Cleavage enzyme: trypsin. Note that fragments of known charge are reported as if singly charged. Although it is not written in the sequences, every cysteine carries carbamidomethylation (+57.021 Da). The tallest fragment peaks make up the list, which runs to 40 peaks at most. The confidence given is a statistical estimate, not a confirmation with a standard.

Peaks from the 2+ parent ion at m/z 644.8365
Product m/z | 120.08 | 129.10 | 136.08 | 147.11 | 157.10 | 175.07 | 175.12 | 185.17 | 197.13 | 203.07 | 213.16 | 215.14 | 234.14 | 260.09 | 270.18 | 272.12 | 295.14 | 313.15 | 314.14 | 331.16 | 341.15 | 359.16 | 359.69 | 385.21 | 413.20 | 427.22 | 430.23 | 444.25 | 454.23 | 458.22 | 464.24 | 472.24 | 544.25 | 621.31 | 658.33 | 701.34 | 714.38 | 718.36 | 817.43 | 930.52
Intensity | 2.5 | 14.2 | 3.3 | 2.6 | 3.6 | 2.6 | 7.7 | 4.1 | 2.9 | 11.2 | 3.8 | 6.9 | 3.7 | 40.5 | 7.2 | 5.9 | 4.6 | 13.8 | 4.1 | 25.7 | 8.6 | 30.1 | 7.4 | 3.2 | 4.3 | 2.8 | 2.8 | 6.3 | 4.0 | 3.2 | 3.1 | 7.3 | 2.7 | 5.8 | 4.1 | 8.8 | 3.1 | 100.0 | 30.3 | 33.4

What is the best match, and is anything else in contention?
SDGVIVPGGFGQR
Assignment confidence: secure
Lower-ranked matches: nothing close

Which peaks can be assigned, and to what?
120.08: imm. F, 129.10: GV-CO internal, 157.10: GV internal, 175.07: a2, 175.12: y1, 185.17: VI-CO internal, 197.13: VP internal, 203.07: b2, 213.16: VI internal, 260.09: b3, 270.18: GVI internal, 272.12: DGV internal, 331.16: a4, 341.15: b4-H2O, 359.16: b4, 359.69: y7(2+), 385.21: DGVI internal, 444.25: a5, 454.23: b5-H2O, 472.24: b5, 544.25: PGGFGQ internal, 621.31: y6, 701.34: y7-NH3, 718.36: y7, 817.43: y8, 930.52: y9